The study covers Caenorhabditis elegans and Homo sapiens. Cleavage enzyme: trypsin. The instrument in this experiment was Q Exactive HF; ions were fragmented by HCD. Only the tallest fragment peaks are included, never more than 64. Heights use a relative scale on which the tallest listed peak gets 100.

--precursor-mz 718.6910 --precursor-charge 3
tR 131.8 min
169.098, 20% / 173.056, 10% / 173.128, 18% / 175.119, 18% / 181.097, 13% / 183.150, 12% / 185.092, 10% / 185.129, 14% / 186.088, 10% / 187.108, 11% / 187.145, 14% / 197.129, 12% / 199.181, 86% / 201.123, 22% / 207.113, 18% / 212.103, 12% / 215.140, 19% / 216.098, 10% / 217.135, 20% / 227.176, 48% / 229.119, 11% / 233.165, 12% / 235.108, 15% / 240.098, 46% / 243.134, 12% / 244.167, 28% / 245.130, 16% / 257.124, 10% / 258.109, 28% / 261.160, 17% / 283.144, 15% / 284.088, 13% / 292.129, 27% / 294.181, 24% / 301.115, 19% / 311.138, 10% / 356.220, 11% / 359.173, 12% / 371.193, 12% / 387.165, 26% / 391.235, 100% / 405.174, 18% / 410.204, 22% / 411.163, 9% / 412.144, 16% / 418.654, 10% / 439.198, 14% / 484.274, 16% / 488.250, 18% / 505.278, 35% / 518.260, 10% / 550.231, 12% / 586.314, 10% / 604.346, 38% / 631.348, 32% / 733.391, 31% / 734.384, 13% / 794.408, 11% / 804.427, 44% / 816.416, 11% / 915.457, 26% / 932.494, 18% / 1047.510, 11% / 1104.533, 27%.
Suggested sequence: LIEQFYQQGDQAEVNPFK
Chance of being right: 99%
Also possible: none close
Formula: C98H144N24O31; Error: +3.8 ppm; Explained intensity: 73%; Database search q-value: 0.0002; Observed mass: 2153.051 Da; Order not fixed by the main ion series: F17-K18
Peak assignments: {"int GD": 173.06, "int QG": 186.09, "a2": 199.18, "int EV-CO": 201.12, "int NP": 212.10, "int IE-CO": 215.14, "int PF-CO": 217.14, "b2": 227.18, "int EV": 229.12, "int EQ-H2O": 240.10, "int IE": 243.13, "int PF": 245.13, "int QQ": 257.12, "int EQ": 258.11, "int FY-CO": 283.14, "int YQ": 292.13, "y2": 294.18, "int QGD": 301.12, "int FY": 311.14, "b3": 356.22, "int NPF": 359.17, "int IEQ": 371.19, "int EQF-H2O": 387.17, "y3": 391.24, "int EQF": 405.17, "int QFY": 439.20, "b4": 484.27, "y4-NH3": 488.25, "y4": 505.28, "int IEQF": 518.26, "y5": 604.35, "b5": 631.35, "y6": 733.39, "b6": 794.41, "y7": 804.43, "y8-NH3": 915.46, "y8": 932.49, "y9": 1047.51, "y10": 1104.53}